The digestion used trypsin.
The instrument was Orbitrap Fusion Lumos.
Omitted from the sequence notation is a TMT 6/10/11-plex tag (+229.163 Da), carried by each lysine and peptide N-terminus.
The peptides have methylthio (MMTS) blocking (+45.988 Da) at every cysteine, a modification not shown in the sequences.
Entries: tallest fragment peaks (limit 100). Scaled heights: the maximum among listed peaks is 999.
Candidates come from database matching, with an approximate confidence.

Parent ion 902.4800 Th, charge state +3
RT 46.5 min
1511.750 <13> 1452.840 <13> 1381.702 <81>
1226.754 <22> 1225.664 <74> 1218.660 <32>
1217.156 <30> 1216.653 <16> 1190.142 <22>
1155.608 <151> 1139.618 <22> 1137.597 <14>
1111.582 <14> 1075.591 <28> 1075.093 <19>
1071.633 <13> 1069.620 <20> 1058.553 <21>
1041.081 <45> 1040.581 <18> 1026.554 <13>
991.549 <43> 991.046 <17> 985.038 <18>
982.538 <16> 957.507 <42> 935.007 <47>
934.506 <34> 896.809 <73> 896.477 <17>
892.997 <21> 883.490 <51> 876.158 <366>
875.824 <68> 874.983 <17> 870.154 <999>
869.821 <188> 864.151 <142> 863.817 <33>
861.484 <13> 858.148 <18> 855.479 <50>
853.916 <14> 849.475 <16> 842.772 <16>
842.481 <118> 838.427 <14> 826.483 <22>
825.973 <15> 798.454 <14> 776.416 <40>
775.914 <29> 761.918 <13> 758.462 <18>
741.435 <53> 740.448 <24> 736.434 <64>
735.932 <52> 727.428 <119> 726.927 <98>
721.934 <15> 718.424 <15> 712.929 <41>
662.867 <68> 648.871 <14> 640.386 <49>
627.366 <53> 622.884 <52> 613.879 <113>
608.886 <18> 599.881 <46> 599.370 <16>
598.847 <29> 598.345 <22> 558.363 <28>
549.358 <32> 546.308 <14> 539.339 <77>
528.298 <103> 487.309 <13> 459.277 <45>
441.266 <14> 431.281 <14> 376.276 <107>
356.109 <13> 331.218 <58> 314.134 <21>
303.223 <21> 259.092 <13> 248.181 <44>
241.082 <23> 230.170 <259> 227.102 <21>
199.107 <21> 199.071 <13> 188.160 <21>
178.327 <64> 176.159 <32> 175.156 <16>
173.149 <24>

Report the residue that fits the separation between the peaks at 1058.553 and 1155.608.
Gap: 97.055 | Match: proline (P) | Residue mass: 97.053

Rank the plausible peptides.
TQS(+79.97)VLKEPEPTDTTTYK
Confidence: very high

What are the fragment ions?
tag ion at 230.170, prec-H3PO4+++ at 869.821, y8+ at 1155.608, b9-H3PO4++ 13C at 727.428, y5+ at 842.481, b7-H3PO4++ at 613.879, y1+ at 376.276, b3-H3PO4+ at 528.298, b9-H3PO4++ at 726.927, y10+ at 1381.702, y2+ at 539.339, prec-NH3+++ at 896.809, b7++ at 662.867, b1+ at 331.218, y4+ at 741.435, b4-H3PO4+ at 627.366, b12-H3PO4++ at 883.490, y3+ at 640.386, y12++ 13C at 935.007, b2+ at 459.277, y6+ at 957.507, b9++ 13C at 776.416, y12++ at 934.506, b6-H3PO4++ at 549.358, b9++ at 775.914, b6++ 13C at 598.847, y15-H3PO4++ 13C at 1075.591, b5-H3PO4+ at 740.448, b6++ at 598.345, b7-H3PO4+ at 1226.754, int PTD at 314.134, y7+ at 1058.553, a1+ at 303.223, y15-H3PO4++ at 1075.093, y14++ at 1040.581, y13++ at 991.046, prec-H2O+++ at 896.477, y13-NH3++ at 982.538, b11-H3PO4++ at 825.973, b5+ at 838.427, b2-H2O+ at 441.266, a2+ at 431.281, y8-H2O+ at 1137.597, b9-H3PO4+ at 1452.840

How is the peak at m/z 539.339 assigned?
m/z 539.339 is assigned as y2+, that is, the last 2 residues (YK), charge 1+.

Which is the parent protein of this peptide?
NADH dehydrogenase [ubiquinone] flavoprotein 3, mitochondrial (Ndufv3, Q8BK30), residues 52 to 68.